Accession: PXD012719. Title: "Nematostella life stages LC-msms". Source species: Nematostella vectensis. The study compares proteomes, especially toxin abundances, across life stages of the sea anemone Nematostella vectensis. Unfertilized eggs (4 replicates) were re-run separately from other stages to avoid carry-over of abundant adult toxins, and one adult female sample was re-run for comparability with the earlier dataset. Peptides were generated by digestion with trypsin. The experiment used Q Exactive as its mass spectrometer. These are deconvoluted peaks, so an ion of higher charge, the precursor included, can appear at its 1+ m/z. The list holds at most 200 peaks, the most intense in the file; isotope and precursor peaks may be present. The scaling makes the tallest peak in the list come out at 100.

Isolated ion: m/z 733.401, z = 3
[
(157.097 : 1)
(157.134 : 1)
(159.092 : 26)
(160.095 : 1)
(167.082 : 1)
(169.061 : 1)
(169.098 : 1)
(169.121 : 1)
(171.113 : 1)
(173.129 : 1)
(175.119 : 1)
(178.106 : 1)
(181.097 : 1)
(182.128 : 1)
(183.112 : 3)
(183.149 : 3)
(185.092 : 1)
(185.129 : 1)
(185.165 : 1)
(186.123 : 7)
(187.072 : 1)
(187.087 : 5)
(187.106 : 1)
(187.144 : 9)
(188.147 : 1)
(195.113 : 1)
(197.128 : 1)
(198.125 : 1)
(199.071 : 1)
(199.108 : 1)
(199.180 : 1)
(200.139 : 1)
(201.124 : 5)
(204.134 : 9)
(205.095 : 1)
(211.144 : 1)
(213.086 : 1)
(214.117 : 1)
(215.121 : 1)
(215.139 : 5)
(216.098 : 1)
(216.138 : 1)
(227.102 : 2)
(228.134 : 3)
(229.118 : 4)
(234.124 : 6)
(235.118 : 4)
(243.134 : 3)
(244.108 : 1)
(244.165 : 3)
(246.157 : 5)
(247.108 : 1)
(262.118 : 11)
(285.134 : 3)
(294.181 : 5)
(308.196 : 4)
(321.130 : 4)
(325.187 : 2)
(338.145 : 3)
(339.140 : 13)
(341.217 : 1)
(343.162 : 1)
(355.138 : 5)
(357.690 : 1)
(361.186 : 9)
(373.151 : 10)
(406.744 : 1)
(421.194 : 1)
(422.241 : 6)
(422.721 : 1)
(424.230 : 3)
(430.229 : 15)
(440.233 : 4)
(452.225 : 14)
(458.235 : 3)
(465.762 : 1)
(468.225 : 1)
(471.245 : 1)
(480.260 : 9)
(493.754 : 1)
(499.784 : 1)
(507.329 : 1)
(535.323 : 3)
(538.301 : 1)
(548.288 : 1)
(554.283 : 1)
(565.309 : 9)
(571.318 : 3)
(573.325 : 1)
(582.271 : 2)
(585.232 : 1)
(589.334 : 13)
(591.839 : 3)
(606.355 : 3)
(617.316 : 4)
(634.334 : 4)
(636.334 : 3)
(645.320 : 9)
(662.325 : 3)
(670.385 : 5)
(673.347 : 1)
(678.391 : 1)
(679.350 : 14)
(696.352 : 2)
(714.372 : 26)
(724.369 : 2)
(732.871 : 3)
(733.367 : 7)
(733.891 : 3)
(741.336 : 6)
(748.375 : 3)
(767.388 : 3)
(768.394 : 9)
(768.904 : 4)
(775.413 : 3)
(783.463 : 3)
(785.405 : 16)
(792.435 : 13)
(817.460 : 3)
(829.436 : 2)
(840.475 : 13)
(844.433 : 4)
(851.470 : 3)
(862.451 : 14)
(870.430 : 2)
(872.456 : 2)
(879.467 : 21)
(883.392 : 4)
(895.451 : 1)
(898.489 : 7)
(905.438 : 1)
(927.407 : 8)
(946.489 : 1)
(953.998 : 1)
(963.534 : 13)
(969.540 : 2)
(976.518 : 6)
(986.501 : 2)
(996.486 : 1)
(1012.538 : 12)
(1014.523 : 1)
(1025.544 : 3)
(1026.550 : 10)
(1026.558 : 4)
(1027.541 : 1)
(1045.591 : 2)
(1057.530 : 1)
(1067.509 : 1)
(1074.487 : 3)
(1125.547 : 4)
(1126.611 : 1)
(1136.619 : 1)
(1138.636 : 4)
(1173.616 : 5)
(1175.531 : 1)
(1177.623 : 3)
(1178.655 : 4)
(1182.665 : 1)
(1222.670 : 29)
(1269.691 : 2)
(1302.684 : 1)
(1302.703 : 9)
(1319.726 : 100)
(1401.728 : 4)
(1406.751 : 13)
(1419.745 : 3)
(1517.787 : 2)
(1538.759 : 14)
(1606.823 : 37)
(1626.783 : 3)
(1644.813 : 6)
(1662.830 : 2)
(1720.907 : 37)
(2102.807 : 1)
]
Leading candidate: NSHILNLSPPLNLAPHWFK
Conf.: 0.99
PTMs: none; Chemical formula: C104H156N28O25; Theoretical neutral mass: 2197.1796 Da; Intensity explained: 47%; Bonds covered: 15 of 18; Precursor neutral mass: 2197.181 Da; Residues the ladder does not order: N1-H3, P10-L11
Fragment ions: internal-SP-CO 157.097, internal-LA-CO 157.134, W immonium 159.092, W immonium 13C 160.095, internal-SP-H2O 167.082, internal-AP 169.098, internal-LS-CO 173.129, internal-LS-H2O 183.112, internal-PL-CO 183.149, internal-SP 185.092, internal-LA 185.129, internal-PP 195.113, internal-LN-CO 200.139, internal-LS 201.124, internal-PL 211.144, internal-LN 228.134, internal-PH 235.118, y2 294.181, internal-PPL 308.196, b3-H2O 321.130, internal-PLN 325.187, b3 339.140, internal-ILN 341.217, y5++ 357.690, internal-PPLN 422.241, a4 424.230, b8++ 440.233, b4 452.225, y3 480.260, internal-PPLNL 535.323, b5 565.309, y4 617.316, b6-NH3 662.325, b6 679.350, y5 714.372, b7-NH3 775.413, y6 785.405, b7 792.435, a8 851.470, b8 879.467, y7 898.489, b9 976.518, y8 1012.538, b18++ 1026.550, y10 1222.670, y11-NH3 1302.703, y11 1319.726, y12 1406.751